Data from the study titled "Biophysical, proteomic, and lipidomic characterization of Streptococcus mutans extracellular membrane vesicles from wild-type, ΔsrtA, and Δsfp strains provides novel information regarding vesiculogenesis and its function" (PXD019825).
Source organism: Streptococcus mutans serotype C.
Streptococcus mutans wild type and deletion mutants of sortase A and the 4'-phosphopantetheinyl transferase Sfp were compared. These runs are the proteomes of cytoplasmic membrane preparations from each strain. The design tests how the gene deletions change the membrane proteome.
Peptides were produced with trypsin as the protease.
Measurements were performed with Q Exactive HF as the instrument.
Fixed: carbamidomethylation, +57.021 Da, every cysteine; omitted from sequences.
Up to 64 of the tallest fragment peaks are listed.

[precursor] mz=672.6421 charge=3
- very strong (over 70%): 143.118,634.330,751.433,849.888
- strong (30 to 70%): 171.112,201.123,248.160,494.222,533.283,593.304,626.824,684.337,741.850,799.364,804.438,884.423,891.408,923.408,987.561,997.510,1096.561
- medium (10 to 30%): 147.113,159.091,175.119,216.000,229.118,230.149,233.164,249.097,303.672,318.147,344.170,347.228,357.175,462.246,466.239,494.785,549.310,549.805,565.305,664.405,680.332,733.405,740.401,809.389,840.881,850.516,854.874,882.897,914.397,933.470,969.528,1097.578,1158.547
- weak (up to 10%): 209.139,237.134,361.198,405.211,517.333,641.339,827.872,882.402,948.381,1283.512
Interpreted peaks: 175.119: y1, 361.198: y2, 462.246: y3, 533.283: y4, 634.330: y5, 733.405: y6, 804.438: y7, 933.470: y8, 626.824: y10++, 684.337: y11++, 741.850: y12++, 799.364: y13++, 849.888: y14++, 923.408: y15++, 171.112: b2, 318.147: b3, 1283.512: b11, 344.170: y2-NH3, 840.881: y14-H2O++, 891.408: y15-CH4SO++, 914.397: y15-H2O++, 143.118: a2, 201.123: internal VT, 159.091: imm. W
Plausible peptides: {"GLM[Oxidation]TDDDRYEAVTATWR": 0.99}
Modified residues: oxidation on M3; Explained intensity: 52%; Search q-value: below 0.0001; Species: Streptococcus mutans; Measured neutral mass: 2014.904 Da; Order taken from the database: G1-L2, R8-Y9